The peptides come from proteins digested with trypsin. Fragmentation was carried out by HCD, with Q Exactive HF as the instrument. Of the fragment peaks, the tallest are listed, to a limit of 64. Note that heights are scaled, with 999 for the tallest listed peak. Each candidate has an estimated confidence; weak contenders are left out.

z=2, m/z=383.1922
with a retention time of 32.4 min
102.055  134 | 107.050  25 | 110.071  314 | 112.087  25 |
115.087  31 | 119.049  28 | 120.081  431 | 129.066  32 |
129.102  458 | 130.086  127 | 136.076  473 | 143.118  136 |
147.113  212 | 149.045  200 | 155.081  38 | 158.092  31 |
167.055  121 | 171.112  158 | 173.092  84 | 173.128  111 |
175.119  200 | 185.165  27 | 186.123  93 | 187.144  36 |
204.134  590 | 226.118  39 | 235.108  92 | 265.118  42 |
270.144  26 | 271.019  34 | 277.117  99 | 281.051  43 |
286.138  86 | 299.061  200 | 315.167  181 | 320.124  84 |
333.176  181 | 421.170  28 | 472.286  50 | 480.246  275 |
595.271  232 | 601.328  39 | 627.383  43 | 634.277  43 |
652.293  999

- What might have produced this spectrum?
  LGDFEGK (prob. 0.99)

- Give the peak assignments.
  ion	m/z
y6	652.293
y2	204.134
y1-H2O	129.102
immonium F	120.081
y4	480.246
y5	595.271
y1	147.113
y3	333.176
y3-H2O	315.167
b2	171.112
a2	143.118
immonium E	102.055
y1-NH3	130.086
int(FE)	277.117
y2-H2O	186.123
b3	286.138
int(GDF)	320.124
y6-H2O	634.277

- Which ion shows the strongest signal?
  The ion observed at m/z 652.293 is y6. It represents the last 6 residues (GDFEGK), charge 1+.

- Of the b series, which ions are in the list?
  b2 and b3.

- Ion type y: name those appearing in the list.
  y1, y2, y3, y4, y5 and y6.

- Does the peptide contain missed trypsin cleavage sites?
  None were missed.